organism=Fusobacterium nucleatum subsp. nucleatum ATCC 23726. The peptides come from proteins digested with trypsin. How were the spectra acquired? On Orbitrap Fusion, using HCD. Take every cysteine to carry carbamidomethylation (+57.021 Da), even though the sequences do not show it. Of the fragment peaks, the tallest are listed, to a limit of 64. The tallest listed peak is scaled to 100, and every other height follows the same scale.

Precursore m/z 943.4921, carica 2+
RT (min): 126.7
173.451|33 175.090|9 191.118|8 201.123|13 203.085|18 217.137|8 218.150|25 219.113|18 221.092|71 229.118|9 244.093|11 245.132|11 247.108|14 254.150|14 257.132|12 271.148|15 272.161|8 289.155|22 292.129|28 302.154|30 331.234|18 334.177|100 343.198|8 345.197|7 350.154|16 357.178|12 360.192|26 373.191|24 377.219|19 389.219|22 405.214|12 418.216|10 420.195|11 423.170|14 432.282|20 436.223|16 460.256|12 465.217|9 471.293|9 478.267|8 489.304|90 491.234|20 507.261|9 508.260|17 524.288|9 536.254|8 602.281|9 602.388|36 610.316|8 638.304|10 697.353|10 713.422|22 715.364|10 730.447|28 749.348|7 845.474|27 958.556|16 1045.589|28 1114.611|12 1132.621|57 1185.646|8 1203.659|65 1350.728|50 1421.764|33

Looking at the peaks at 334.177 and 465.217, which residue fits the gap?
Measured gap 131.040 versus residue mass 131.040: a match to methionine (M).

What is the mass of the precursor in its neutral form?
1884.970 Da [(m/z − 1.00728) × 2].

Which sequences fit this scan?
YGLMAFASSLDQIGTLAK
Certainty: firm
Other candidates: none in contention

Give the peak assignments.
218.150 -> y2 | 331.234 -> y3 | 432.282 -> y4 | 489.304 -> y5 | 602.388 -> y6 | 730.447 -> y7 | 845.474 -> y8 | 958.556 -> y9 | 1045.589 -> y10 | 1132.621 -> y11 | 1203.659 -> y12 | 1350.728 -> y13 | 1421.764 -> y14 | 221.092 -> b2 | 334.177 -> b3 | 465.217 -> b4 | 536.254 -> b5 | 201.123 -> y2-NH3 | 471.293 -> y5-H2O | 713.422 -> y7-NH3 | 1114.611 -> y11-H2O | 1185.646 -> y12-H2O | 508.260 -> a5 | 175.090 -> int. MA-CO | 191.118 -> int. AF-CO | 203.085 -> int. MA | 217.137 -> int. LM-CO | 219.113 -> int. AF | 229.118 -> int. LD | 244.093 -> int. DQ | 245.132 -> int. LM | 254.150 -> int. IGT-H2O | 272.161 -> int. IGT | 302.154 -> int. GLM | 343.198 -> int. GTLA | 350.154 -> int. MAF | 357.178 -> int. LDQ | 373.191 -> int. GLMA

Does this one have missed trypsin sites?
Count: 0.

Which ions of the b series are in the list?
b2, b3, b4 and b5.